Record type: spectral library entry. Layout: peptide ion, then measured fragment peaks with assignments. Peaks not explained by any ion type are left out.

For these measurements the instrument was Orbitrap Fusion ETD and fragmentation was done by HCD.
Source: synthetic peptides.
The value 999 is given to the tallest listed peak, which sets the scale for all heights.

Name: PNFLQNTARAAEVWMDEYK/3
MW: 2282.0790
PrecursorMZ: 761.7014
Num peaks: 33
104.053 76 imm. M
120.080 299 imm. F
129.102 282 y1-H2O
130.086 109 y1-NH3
136.075 323 imm. Y
147.113 346 y1
159.091 213 imm. W
184.108 109 a2
212.103 999 b2
247.075 94 MD internal
261.158 75 FL internal
310.176 590 y2
359.169 505 b3
421.206 119 y3-H2O
439.219 96 y3
472.253 76 b4
554.247 114 y4
657.328 147 b12 2+
657.835 217 b12 2+ M+1
685.281 97 y5
706.868 193 b13 2+
756.032 94 p-NH3 3+
756.364 196 p-NH3 3+ M+1
785.380 82 y13 2+
842.394 473 y14 2+
871.369 228 y6
897.917 268 y15-NH3 2+
906.424 704 y15 2+
962.965 601 y16 2+
963.464 799 y16 2+ M+1
1036.497 885 y17 2+
1085.009 97 y18-NH3 2+
1093.524 699 y18 2+
Confidence in the match: firm, 99%